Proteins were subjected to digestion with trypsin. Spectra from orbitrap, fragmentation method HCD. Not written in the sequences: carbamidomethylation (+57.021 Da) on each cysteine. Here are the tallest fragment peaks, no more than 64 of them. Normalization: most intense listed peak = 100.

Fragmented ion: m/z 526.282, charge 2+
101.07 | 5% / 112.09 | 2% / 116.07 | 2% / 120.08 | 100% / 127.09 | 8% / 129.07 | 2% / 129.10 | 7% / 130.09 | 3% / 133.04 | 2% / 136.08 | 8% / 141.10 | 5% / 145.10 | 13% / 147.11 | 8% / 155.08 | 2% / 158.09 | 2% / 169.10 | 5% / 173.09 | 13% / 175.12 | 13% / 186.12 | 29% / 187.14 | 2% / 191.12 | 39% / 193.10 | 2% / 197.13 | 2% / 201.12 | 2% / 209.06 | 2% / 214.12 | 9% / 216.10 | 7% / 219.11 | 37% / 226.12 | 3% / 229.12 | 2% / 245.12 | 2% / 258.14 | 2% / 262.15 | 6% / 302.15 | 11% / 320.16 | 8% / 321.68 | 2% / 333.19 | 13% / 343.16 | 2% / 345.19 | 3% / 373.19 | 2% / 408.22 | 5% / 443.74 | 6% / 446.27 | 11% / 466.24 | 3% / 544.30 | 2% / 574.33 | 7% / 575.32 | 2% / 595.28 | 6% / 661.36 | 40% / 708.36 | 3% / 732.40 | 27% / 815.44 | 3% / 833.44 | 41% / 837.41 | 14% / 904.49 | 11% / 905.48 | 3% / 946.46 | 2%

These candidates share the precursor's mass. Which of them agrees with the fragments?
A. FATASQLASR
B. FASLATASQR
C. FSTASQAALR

A: FATASQLASR.

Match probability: 99%
Peak annotations:
mz,ion
101.07,Q immonium
112.09,R-NH3 immonium
120.08,F immonium
145.10,int AT-CO
155.08,int AT-H2O
158.09,y1-NH3
173.09,int AT
175.12,y1
191.12,a2
216.10,int SQ
219.11,b2
245.12,y2-NH3
262.15,y2
302.15,b3-H2O
320.16,b3
333.19,y3
373.19,b4-H2O
408.22,y8-H2O^2
443.74,y9-H2O^2
446.27,y4
574.33,y5
661.36,y6
732.40,y7
815.44,y8-H2O
833.44,y8
904.49,y9